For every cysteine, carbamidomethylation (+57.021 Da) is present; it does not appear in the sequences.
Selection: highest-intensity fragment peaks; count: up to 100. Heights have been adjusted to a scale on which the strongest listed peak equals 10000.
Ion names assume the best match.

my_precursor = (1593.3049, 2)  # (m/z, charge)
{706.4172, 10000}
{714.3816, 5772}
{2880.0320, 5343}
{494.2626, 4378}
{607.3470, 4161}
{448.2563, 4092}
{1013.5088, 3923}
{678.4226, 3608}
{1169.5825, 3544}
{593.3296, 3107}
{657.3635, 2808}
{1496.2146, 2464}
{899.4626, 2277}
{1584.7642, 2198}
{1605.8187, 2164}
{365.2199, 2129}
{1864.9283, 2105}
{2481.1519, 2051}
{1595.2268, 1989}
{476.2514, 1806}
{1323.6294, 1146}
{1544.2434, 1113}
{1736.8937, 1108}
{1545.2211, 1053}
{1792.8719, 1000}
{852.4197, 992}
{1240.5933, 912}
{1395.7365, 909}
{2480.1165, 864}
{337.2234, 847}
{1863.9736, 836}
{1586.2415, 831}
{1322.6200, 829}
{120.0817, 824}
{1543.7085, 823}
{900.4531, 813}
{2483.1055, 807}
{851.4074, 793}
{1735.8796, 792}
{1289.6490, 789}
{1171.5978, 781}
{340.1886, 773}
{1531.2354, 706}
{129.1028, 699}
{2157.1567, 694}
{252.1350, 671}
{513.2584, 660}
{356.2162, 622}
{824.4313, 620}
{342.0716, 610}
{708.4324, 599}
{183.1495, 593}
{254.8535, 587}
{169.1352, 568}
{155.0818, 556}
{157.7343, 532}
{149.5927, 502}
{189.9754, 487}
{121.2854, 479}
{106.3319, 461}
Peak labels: 129.1028 is y1-H2O, 169.1352 is a2, 252.1350 is internal PGP, 340.1886 is internal PLE, 365.2199 is internal PGPL, 494.2626 is internal PGPLE, 593.3296 is b6, 607.3470 is internal PGPLEI, 657.3635 is y6, 678.4226 is a7, 706.4172 is b7, 714.3816 is y7, 824.4313 is y8-H2O, 899.4626 is y9, 1013.5088 is y10, 1169.5825 is y12, 1240.5933 is y26^2, 1322.6200 is b13, 1323.6294 is b13 iso1, 1395.7365 is y14, 1584.7642 is p-NH3^2, 1735.8796 is y18, 1736.8937 is y18 iso1, 1863.9736 is y20
Best match: VPGPLEIPSGMEDAGPGADIIGVNGQGPNLEGK
Posterior probability: 0.90
Chemical formula: C137H221N37O48S | Mass error: +7.6 ppm | Matched intensity: 58% | Protein's organism: Homo sapiens | Measured neutral mass: 3184.595 Da | Order taken from the database: V1-E6, P8-D13, A14-G15, P16-D19, G22-V23, G25-Q26, P28-K33

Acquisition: Derived from Homo sapiens. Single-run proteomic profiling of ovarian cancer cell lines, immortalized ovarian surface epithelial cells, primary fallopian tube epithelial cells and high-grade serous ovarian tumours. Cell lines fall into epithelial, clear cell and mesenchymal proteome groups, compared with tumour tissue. Recorded for this sample: material: cell line; strain: A2780. The proteins were cleaved with trypsin. For these spectra the fragmentation method was HCD.